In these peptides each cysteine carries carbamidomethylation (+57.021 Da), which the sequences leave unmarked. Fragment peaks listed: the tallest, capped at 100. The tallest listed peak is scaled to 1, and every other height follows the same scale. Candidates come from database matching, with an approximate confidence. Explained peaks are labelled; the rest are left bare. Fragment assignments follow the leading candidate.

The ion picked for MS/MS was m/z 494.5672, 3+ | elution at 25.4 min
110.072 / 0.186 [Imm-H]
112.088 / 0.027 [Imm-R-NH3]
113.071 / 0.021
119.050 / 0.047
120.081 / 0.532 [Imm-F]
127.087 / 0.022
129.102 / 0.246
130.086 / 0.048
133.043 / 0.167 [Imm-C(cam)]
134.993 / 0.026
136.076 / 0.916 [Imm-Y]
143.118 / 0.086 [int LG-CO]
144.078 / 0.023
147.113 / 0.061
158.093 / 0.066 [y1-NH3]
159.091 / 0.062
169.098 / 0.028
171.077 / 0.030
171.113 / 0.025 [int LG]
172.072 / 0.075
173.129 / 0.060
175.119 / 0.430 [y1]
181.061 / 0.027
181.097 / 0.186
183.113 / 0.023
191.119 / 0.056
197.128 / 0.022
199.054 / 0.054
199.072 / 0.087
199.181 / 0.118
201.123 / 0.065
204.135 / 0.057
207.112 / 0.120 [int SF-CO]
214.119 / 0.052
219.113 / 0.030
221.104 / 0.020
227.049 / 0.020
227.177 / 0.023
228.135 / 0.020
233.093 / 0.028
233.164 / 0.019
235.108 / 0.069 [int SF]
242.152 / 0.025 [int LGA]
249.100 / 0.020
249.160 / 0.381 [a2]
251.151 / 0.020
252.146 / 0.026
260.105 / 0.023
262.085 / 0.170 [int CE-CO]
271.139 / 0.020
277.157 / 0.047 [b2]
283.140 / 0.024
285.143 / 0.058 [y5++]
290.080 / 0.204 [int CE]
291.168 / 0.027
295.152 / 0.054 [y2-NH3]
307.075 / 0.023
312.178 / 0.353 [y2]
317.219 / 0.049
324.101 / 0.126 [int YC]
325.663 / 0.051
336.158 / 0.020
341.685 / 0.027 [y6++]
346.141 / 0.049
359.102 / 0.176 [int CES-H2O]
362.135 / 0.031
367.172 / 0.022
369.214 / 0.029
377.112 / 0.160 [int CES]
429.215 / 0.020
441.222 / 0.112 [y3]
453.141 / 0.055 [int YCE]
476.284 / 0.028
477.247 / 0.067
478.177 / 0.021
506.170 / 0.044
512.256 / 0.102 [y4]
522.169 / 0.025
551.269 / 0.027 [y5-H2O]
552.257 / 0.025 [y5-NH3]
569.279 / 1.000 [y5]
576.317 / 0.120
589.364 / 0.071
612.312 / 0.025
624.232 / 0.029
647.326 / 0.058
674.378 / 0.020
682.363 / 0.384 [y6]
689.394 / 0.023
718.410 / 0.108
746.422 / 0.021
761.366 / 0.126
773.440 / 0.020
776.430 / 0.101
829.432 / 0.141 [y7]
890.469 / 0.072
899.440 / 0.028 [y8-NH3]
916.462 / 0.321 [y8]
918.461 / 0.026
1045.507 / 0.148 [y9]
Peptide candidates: {"IYCESFLGAEHR": "confident"}
Mods: only the fixed ones
Elemental formula: C65H96N18O20S
Precursor mass error: +1.9 ppm
Explained intensity: 68%
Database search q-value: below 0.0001

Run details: The digesting enzyme was trypsin. Fragmentation by HCD; spectra measured on Q Exactive HF.